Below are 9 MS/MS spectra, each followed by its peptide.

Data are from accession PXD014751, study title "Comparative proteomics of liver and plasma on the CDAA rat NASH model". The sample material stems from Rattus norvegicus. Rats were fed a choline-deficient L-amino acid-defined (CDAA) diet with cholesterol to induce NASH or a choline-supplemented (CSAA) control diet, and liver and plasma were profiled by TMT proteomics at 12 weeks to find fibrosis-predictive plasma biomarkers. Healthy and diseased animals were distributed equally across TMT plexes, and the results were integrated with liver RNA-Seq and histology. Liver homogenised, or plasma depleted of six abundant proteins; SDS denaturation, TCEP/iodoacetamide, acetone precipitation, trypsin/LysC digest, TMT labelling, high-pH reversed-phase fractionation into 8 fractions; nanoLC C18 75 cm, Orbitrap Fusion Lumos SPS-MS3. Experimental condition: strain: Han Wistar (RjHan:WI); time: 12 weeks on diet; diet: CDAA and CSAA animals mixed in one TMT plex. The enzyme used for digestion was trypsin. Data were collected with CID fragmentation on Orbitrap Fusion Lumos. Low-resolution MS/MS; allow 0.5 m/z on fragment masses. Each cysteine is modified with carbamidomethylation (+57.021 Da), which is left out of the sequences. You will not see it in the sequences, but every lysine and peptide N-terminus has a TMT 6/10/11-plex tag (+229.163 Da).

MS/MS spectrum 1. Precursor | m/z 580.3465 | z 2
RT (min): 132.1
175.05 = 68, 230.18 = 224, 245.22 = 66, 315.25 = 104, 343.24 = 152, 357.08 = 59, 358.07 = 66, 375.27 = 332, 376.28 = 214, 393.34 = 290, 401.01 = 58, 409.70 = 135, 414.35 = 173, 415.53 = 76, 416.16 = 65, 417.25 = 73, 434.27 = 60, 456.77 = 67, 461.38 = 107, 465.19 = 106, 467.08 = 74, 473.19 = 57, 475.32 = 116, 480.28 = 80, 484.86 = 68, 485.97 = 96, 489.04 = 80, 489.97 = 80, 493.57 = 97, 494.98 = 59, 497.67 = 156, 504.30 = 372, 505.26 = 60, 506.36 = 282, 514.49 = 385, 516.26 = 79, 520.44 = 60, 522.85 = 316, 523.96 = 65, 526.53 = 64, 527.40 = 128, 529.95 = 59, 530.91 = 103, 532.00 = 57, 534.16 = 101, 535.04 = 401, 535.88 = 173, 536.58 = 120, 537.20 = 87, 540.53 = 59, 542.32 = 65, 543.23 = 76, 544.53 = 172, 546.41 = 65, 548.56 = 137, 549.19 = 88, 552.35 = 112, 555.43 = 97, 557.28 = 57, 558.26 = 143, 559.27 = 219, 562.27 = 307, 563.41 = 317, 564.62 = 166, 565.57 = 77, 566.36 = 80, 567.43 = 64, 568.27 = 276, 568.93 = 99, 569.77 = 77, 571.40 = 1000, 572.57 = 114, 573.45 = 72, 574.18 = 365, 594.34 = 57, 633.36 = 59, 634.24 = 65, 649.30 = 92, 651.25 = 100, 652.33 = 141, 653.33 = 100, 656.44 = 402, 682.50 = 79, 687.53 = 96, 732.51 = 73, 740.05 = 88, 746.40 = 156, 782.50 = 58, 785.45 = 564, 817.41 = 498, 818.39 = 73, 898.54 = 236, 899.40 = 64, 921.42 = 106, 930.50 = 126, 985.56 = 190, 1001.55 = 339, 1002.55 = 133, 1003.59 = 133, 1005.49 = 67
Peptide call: LAELEISR - 0.95
Formula: C48[13C]4H91N12[15N]O16 | Explained intensity: 31% | Order taken from the database: E3-L4
What each peak is: 175.05 = y1 | 245.22 = y2-NH3 | 315.25 = a1 | 343.24 = b1 | 375.27 = y3 | 414.35 = b2 | 504.30 = y4 | 505.26 = y4 13C | 571.40 = precursor-H2O^2 | 656.44 = b4 | 746.40 = y6 | 785.45 = b5 | 817.41 = y7 | 818.39 = y7 13C | 898.54 = b6 | 899.40 = b6 13C | 985.56 = b7

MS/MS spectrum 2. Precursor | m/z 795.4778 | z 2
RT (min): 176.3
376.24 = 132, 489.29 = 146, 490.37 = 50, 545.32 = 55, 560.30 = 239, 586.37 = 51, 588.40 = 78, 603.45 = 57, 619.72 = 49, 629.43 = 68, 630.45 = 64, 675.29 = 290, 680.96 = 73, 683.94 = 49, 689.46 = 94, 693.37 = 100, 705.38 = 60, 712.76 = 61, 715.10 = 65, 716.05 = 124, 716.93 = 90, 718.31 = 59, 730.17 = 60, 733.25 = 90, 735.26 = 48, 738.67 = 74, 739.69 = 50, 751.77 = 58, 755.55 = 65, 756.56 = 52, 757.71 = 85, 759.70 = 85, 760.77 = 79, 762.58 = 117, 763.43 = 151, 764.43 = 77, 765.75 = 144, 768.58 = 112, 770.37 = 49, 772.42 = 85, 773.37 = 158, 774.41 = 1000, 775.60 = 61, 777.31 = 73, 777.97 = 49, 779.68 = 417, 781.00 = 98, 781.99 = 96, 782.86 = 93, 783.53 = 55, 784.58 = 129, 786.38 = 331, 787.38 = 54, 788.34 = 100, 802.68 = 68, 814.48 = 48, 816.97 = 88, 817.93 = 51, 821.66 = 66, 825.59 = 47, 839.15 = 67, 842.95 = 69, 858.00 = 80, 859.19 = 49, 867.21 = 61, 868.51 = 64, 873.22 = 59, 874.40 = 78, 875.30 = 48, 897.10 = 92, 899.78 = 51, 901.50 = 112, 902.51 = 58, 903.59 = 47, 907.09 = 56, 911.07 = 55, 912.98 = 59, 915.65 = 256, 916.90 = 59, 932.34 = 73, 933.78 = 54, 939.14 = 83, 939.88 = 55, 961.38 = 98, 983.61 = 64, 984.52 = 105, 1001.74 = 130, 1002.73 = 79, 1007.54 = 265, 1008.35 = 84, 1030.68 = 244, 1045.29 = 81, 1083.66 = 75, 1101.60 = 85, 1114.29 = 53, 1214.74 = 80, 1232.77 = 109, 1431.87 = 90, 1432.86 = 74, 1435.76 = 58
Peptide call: QSDDILTVLK - 0.99
Formula: C65[13C]8H126N14[15N]2O22 | Explained intensity: 27% | Species: Rattus norvegicus | Order taken from the database: S2-D3
What each peak is: 376.24 = y1 | 489.29 = y2 | 490.37 = y2 13C | 560.30 = b3 | 588.40 = y3 | 675.29 = b4 | 689.46 = y4 | 770.37 = b5-H2O | 784.58 = y5-H2O | 786.38 = precursor-H2O^2 | 788.34 = b5 | 901.50 = b6 | 902.51 = b6 13C | 915.65 = y6 | 984.52 = b7-H2O | 1030.68 = y7 | 1083.66 = b8-H2O | 1101.60 = b8 | 1232.77 = y9

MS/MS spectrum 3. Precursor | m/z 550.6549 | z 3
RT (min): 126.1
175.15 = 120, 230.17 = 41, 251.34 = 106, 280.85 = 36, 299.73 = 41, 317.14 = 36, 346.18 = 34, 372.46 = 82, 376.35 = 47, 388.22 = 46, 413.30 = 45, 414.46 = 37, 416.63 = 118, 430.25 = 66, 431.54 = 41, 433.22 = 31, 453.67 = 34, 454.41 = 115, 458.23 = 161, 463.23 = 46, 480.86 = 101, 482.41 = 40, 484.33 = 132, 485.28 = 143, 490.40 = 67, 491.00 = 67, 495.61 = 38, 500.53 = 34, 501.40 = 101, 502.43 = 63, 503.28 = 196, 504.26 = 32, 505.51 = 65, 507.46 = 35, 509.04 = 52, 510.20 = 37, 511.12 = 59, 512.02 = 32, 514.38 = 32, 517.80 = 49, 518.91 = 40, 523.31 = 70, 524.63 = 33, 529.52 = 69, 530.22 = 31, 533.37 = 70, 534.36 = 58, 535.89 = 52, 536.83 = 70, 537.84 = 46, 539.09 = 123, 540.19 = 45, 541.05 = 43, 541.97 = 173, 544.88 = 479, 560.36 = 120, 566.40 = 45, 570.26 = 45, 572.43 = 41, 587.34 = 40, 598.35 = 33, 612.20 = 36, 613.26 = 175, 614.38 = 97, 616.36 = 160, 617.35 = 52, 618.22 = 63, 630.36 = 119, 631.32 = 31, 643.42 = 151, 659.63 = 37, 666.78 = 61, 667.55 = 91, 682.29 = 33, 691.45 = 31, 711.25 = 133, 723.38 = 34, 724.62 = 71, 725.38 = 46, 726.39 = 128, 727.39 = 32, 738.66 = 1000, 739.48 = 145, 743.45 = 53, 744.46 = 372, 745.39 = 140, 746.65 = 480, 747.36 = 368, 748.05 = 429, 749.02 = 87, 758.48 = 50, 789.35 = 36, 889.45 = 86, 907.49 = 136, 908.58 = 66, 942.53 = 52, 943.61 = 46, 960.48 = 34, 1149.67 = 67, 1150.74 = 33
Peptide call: SVSIQYLEAVRR - 0.99
Formula: C70[13C]4H125N20[15N]O21 | Explained intensity: 46% | Order taken from the database: V2-S3, V10-R11
What each peak is: 175.15 = y1 | 251.34 = y4^2 | 317.14 = b1 | 372.46 = y6^2 | 413.30 = y3-NH3 | 430.25 = y3 | 454.41 = b6^2 | 484.33 = y4-NH3 | 485.28 = b3-H2O | 501.40 = y4 | 503.28 = b3 | 504.26 = b3 13C | 517.80 = y8^2 | 544.88 = precursor-H2O^3 | 598.35 = b4-H2O | 613.26 = y5-NH3 | 616.36 = b4 | 617.35 = b4 13C | 630.36 = y5 | 631.32 = y5 13C | 667.55 = y11^2 | 726.39 = b5-H2O or y6-NH3 | 738.66 = b11^2 | 743.45 = y6 | 744.46 = b5 | 745.39 = b5 13C | 889.45 = b6-H2O or y7-NH3 | 907.49 = b6 | 908.58 = b6 13C | 1149.67 = b8 | 1150.74 = b8 13C

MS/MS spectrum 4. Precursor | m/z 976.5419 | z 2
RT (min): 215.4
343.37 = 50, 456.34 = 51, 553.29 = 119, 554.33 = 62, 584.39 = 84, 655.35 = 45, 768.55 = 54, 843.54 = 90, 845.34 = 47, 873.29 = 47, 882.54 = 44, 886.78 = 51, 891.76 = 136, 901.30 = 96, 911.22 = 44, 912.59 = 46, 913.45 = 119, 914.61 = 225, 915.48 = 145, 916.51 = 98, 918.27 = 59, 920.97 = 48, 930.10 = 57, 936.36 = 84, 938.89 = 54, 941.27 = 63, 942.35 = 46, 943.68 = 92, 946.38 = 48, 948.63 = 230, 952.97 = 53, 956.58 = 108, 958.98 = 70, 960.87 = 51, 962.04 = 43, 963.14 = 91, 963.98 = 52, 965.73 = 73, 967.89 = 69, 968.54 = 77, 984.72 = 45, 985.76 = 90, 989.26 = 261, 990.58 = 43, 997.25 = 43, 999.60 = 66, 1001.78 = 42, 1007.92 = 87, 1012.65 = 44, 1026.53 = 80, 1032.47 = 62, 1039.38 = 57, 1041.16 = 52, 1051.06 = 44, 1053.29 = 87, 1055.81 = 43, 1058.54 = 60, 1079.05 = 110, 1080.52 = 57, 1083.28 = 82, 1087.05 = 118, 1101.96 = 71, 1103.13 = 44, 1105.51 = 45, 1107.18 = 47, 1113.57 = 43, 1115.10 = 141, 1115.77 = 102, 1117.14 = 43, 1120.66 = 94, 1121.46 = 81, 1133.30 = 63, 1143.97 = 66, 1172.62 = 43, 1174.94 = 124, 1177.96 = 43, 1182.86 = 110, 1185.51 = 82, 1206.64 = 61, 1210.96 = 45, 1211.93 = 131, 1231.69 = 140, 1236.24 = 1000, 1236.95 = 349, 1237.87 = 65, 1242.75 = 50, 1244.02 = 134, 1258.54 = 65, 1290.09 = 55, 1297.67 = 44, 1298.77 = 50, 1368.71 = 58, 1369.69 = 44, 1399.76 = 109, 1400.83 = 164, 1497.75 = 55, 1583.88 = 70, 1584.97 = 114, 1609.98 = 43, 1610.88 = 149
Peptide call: IIQALNECLDALPPR - 0.90
Formula: C83[13C]4H147N22[15N]O25S | Explained intensity: 9% | Order taken from the database: E7-D10, A11-L12, P13-R15
What each peak is: 343.37 = b1 | 456.34 = b2 | 553.29 = y5 | 584.39 = b3 | 655.35 = b4 | 768.55 = b5 | 882.54 = b6 | 1297.67 = y11 | 1368.71 = y12 | 1369.69 = y12 13C | 1399.76 = b10 | 1583.88 = b12 | 1609.98 = y14

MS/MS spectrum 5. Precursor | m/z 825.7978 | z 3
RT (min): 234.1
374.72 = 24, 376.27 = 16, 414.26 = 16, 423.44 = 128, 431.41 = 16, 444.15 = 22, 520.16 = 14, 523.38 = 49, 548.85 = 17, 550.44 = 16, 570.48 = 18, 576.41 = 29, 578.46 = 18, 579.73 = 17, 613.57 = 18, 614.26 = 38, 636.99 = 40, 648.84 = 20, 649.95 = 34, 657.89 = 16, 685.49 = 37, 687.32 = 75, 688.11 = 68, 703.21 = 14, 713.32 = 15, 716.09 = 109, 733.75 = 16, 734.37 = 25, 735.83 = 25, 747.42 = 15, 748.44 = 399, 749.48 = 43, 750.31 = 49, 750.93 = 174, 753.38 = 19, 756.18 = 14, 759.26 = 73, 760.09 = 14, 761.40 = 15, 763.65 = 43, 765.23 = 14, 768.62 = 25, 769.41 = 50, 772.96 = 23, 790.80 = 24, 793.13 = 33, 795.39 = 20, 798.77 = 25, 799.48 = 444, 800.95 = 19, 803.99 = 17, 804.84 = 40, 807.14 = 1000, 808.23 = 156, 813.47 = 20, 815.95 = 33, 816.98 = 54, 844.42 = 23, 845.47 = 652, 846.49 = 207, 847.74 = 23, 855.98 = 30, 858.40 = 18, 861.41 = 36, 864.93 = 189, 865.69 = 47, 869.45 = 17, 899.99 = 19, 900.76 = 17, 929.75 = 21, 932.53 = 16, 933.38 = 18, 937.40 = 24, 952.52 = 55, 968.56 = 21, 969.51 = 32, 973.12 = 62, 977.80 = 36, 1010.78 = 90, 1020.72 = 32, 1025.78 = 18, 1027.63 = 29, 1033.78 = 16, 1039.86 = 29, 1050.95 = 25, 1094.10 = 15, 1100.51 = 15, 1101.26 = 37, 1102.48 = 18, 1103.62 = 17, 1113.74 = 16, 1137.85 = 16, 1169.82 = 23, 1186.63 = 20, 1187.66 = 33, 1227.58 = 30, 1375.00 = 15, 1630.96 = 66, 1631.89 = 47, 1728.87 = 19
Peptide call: DIDLSPVTVGFGSIPPQFK - 0.99
Formula: C110[13C]8H185N23[15N]2O32 | Explained intensity: 51% | Species: Rattus norvegicus | Order taken from the database: D1-V7, T8-V9, G10-G12, S13-I14, P16-Q17, F18-K19
What each peak is: 374.72 = y4^2 | 423.44 = y5^2 | 523.38 = y2 | 576.41 = b9-H2O^2 | 716.09 = b12^2 | 748.44 = y4 | 749.48 = y4 13C | 807.14 = b14-H2O^2 | 815.95 = b14^2 | 845.47 = y5 | 846.49 = y5 13C | 864.93 = b15^2 | 969.51 = b7 | 1027.63 = y7-H2O | 1169.82 = b9 | 1630.96 = b14 | 1631.89 = b14 13C

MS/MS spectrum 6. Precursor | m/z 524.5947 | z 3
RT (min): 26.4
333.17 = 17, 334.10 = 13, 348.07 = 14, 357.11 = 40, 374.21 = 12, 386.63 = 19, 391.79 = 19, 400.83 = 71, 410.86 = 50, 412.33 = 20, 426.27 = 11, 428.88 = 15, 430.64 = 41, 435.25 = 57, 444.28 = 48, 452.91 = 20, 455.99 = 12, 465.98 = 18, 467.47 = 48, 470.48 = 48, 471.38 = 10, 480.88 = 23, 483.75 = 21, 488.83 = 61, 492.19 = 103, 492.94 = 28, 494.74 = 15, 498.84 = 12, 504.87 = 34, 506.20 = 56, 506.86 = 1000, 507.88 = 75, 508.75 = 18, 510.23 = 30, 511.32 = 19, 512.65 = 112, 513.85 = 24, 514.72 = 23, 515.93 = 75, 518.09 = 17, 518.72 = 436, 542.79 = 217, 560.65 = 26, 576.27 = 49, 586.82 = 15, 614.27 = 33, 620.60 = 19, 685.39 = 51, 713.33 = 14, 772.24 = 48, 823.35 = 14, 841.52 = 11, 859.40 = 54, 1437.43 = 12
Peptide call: TSASHSSASGHTGR - 0.99
Formula: C59[13C]4H103N22[15N]O24 | Explained intensity: 24% | Species: Rattus norvegicus | Order taken from the database: T1-S4, S9-R14
What each peak is: 357.11 = b5^2 | 400.83 = b6^2 | 435.25 = b7-H2O^2 | 444.28 = b7^2 | 510.23 = y5-NH3 | 518.72 = precursor-H2O^3 | 576.27 = b4 | 614.27 = y6 | 859.40 = y9

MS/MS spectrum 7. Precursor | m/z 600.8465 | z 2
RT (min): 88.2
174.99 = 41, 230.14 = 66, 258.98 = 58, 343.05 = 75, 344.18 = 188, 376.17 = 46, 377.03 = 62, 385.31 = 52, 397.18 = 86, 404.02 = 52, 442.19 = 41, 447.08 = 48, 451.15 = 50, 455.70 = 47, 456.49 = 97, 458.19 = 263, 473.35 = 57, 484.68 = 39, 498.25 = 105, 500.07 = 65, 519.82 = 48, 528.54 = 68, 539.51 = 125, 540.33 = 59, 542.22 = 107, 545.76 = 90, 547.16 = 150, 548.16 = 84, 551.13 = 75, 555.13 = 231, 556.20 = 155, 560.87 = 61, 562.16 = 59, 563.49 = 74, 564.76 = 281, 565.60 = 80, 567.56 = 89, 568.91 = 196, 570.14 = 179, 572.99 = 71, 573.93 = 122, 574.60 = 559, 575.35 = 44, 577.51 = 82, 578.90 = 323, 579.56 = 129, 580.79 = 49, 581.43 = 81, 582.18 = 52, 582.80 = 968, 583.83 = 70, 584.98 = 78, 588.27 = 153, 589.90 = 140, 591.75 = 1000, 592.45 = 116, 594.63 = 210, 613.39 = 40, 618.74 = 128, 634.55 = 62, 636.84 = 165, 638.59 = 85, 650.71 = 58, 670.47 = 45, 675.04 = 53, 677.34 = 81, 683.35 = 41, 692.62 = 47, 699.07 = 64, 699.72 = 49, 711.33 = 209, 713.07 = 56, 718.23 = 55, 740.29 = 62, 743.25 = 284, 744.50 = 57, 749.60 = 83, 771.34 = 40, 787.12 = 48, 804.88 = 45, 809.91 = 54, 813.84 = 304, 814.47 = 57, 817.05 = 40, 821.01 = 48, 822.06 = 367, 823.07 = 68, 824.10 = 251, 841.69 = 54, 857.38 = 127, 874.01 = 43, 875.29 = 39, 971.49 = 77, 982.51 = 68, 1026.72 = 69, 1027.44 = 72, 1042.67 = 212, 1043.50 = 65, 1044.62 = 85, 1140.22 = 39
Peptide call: NNPGVLTTR - 0.95
Formula: C48[13C]4H90N15[15N]O16 | Explained intensity: 20% | Order taken from the database: G4-V5
What each peak is: 174.99 = y1 | 344.18 = b1 | 377.03 = y3 | 458.19 = b2 | 555.13 = b3 | 591.75 = precursor-H2O^2 | 711.33 = b5 | 743.25 = y7 | 857.38 = y8

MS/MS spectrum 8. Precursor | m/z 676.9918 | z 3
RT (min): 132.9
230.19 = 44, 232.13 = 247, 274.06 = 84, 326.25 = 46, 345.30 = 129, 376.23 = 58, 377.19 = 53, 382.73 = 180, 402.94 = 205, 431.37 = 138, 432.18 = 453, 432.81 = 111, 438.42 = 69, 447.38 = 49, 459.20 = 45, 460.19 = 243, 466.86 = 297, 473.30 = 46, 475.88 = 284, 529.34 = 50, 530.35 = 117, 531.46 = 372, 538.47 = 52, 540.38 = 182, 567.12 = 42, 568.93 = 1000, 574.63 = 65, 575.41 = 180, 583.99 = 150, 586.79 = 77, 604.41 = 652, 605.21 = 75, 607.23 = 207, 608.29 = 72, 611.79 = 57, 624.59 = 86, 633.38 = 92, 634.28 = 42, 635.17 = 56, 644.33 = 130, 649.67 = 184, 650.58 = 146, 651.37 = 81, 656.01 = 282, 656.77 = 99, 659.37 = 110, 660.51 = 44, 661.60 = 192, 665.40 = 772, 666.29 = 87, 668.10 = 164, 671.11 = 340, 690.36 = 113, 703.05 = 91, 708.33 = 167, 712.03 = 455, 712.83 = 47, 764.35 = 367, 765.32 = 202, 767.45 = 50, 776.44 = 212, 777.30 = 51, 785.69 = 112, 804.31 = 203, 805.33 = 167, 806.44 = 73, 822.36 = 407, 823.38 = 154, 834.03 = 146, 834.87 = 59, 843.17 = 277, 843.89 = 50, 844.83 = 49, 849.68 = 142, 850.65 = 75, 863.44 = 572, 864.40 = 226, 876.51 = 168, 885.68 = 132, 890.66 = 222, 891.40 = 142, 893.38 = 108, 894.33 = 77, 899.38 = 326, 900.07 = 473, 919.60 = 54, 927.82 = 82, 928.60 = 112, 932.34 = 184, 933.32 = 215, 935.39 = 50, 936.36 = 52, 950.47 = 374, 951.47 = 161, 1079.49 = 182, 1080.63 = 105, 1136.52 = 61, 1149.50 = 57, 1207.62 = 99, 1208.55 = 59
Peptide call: NCFIVSEGANTM(+15.99)DIGR - 0.99
Formula: C81[13C]4H138N23[15N]O29S2 | Explained intensity: 55% | Species: Rattus norvegicus | Order taken from the database: N1-I4
What each peak is: 232.13 = y2 | 345.30 = y3 | 432.18 = b5^2 | 447.38 = y8^2 | 460.19 = y4 | 475.88 = y9^2 | 540.38 = y10^2 | 568.93 = b8^2 | 583.99 = y11^2 | 604.41 = b9^2 | 607.23 = y5 | 608.29 = y5 13C | 633.38 = y12^2 | 661.60 = b10^2 | 671.11 = precursor-H2O^3 | 703.05 = b11-H2O^2 | 708.33 = y6 | 712.03 = b11^2 | 764.35 = b4 | 765.32 = b4 13C | 776.44 = b12-H2O^2 | 785.69 = b12^2 | 804.31 = y7-H2O | 822.36 = y7 | 823.38 = y7 13C | 834.03 = b13-H2O^2 | 843.17 = b13^2 or y15^2 | 863.44 = b5 | 864.40 = b5 13C | 893.38 = y8 | 894.33 = y8 13C | 899.38 = b14^2 | 927.82 = b15^2 | 950.47 = b6 or y9 | 1079.49 = y10 or b7 | 1136.52 = b8 | 1149.50 = y11-NH3 | 1207.62 = b9 | 1208.55 = b9 13C

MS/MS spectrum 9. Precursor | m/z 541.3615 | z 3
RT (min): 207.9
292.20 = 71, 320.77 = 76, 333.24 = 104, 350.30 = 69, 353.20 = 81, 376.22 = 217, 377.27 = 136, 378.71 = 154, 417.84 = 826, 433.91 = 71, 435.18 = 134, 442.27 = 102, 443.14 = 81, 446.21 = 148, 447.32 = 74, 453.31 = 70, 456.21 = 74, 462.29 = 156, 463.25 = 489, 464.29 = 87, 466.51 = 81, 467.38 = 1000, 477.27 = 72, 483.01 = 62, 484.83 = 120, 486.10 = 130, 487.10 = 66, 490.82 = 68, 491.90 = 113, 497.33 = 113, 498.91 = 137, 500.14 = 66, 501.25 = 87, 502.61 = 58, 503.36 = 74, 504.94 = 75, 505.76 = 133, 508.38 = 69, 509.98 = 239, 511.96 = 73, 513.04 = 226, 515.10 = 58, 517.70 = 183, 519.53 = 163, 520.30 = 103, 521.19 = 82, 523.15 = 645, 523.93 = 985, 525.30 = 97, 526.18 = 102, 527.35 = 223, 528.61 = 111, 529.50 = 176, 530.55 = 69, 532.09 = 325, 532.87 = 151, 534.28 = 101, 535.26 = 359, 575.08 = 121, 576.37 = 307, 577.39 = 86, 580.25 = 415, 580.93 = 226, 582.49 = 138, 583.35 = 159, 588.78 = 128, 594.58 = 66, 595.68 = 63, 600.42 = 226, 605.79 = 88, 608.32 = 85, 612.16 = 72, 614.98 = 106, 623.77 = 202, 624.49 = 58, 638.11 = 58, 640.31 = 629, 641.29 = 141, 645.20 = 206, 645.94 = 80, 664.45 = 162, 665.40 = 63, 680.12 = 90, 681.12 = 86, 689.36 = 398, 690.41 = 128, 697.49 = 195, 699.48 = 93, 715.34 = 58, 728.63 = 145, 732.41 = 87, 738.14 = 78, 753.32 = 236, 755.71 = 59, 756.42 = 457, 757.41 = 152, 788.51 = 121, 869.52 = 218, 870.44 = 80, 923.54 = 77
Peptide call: LLAGLHVLLSK - 0.99
Formula: C71[13C]8H138N16[15N]2O17 | Explained intensity: 40% | Order taken from the database: G4-L5
What each peak is: 376.22 = y1 | 417.84 = b6^2 | 446.21 = y2-NH3 | 456.21 = b2 | 463.25 = y2 | 464.29 = y2 13C | 467.38 = b7^2 | 523.93 = b8^2 | 527.35 = b3 | 535.26 = precursor-H2O^3 | 576.37 = y3 | 577.39 = y3 13C | 580.25 = b9^2 | 640.31 = y10^2 | 689.36 = y4 | 690.41 = y4 13C | 697.49 = b5 | 788.51 = y5